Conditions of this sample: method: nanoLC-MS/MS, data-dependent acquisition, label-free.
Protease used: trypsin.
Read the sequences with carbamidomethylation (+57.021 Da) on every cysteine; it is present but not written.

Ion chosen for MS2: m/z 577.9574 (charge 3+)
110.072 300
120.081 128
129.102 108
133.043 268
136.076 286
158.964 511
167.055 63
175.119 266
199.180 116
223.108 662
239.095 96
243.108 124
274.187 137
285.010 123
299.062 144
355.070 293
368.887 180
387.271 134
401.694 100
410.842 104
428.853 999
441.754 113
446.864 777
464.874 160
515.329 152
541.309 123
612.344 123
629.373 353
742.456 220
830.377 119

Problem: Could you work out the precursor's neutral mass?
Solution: Neutral mass = 3 × (m/z − 1.00728) = 1730.850 Da.

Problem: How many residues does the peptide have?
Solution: Its length is 15 residues.

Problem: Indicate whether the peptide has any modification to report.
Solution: No.

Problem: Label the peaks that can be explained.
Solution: y1 +R = 175.119, y2 +V = 274.187, y3 +I = 387.271, y4 +Q = 515.329, y5 +N = 629.373, y6 +I = 742.456, b8 = 830.377, y5-NH3 = 612.344, a2 = 223.108, Imm-H = 110.072, Imm-C(cam) = 133.043, Imm-Y = 136.076

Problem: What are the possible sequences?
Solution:
1) SYGAHSNLCINQIVR, probable
2) SYGAHSNLCINQLVR, outside chance
The I/L forms fit the peaks equally well.

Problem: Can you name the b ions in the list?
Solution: b8.

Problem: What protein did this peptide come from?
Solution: Isovaleryl-CoA dehydrogenase, mitochondrial (Ivd, P12007), residues 126 to 140.

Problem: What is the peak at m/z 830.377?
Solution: At m/z 830.377 the ion is b8, which denotes the first 8 residues (SYGAHSNL), charge 1+.